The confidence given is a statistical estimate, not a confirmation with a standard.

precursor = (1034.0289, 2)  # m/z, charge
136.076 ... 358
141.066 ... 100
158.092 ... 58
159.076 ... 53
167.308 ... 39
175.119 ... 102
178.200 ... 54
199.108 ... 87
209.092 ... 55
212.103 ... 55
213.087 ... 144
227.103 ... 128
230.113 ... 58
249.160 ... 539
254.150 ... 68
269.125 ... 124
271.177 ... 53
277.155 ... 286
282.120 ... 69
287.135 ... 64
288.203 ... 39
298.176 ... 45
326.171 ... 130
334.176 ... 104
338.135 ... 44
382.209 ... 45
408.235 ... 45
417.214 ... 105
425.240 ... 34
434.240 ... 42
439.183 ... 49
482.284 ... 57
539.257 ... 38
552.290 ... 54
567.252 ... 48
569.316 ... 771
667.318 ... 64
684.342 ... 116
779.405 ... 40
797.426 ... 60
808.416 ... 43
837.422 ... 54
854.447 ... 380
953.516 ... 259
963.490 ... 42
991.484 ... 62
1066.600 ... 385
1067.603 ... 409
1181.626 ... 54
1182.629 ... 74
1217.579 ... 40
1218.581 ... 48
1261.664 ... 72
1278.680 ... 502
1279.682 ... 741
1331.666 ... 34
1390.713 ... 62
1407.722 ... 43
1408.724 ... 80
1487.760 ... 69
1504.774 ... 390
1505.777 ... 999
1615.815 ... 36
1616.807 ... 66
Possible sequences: {"YLGTQPEPDIVGLDSGHIR": "99%"}
Modifications: none
Monoisotopic mass: 2066.0433 Da
Precursor error: -0.0 ppm
Bonds covered: 15 of 18
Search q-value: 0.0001
Source protein: Thiosulfate sulfurtransferase (Tst, P52196)
Position in protein: 188-206
Species: Mus musculus
Measured neutral mass: 2066.043 Da
Order not shown by the fragments: Y1-L2, T4-Q5, G16-H17
Peak assignments:
* 136.08 = Y immonium
* 141.07 = internal GT-H2O
* 158.09 = y1-NH3
* 159.08 = internal GT
* 175.12 = y1
* 199.11 = internal PE-CO
* 209.09 = internal PE-H2O
* 212.10 = internal TQ-H2O
* 213.09 = internal PD
* 227.10 = internal PE
* 230.11 = internal TQ
* 249.16 = a2
* 269.13 = internal GTQ-H2O
* 271.18 = y2-NH3
* 277.16 = b2
* 282.12 = internal SGH
* 287.14 = internal GTQ
* 288.20 = y2
* 326.17 = internal PDI
* 334.18 = b3
* 408.24 = y3-NH3
* 417.21 = b4-H2O
* 425.24 = internal PDIV
* 439.18 = internal PEPD
* 482.28 = y4
* 552.29 = y5-NH3
* 569.32 = y5
* 667.32 = y6-NH3
* 684.34 = y6
* 797.43 = y7
* 837.42 = y8-NH3
* 854.45 = y8
* 953.52 = y9
* 1066.60 = y10
* 1067.60 = y10 M+1
* 1181.63 = y11
* 1182.63 = y11 M+1
* 1261.66 = y12-NH3
* 1278.68 = y12
* 1279.68 = y12 M+1
* 1407.72 = y13
* 1487.76 = y14-NH3
* 1504.77 = y14
* 1615.82 = y15-NH3
* 1616.81 = y15-NH3 M+1

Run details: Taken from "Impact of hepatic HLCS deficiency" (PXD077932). Species sampled: Mus musculus. Recorded for this sample: run type: fraction series; material: liver; genotype: Hlcs floxed; time: 24 h fasted; tmt mix: eGFP-injected control and iCre-injected Hlcs liver knockout; fraction: 10. The proteins were cleaved with trypsin. Instrument: Orbitrap Fusion Lumos; fragmentation: HCD.